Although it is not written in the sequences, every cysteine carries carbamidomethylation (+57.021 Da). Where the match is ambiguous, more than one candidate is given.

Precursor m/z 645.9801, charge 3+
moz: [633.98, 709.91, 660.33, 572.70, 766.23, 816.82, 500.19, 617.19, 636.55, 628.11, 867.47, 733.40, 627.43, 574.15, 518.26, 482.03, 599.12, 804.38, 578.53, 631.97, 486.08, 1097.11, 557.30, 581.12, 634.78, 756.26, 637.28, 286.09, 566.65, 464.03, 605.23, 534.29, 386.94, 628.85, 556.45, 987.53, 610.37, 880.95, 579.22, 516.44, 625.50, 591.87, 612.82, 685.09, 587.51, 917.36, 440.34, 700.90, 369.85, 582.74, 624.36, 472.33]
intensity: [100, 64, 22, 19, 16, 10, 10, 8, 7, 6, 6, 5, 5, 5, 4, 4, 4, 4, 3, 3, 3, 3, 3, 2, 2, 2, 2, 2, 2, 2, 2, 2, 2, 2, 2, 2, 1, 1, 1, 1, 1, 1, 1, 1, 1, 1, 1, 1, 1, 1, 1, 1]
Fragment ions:
500.19	b5-H2O
518.26	b5
572.70	y16-H2O^3
574.15	y10^2
617.19	b6
627.43	y5-H2O
631.97	y11^2
637.28	b13-H2O^2
660.33	y12^2
709.91	y13^2
766.23	y14^2
816.82	y15^2
867.47	y16^2
Candidate: DSTTIVGDGTTQDEVNKR (near certain)
Modifications: none
Molecular formula: C77H130N24O34
Precursor mass error: +0.2 ppm
Explained intensity: 48%
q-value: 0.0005
Source protein: Os02g0102900 protein (Os02g0102900, B9F1P3)
Position in protein: 379-396
Taxon: Oryza sativa
Neutral mass: 1934.918 Da
Residues whose order the peaks leave open: D1-S2, G9-R18

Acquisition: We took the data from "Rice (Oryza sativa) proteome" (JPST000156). This sample is of Oryza sativa origin. Experimental condition: material: undifferentiated cultured cells; extract: tryptic digest; fraction: SCX fraction 1. Proteolysis was carried out with trypsin. Instrument = LTQ Orbitrap. Fragments were measured at unit resolution, so match them within 0.5 m/z.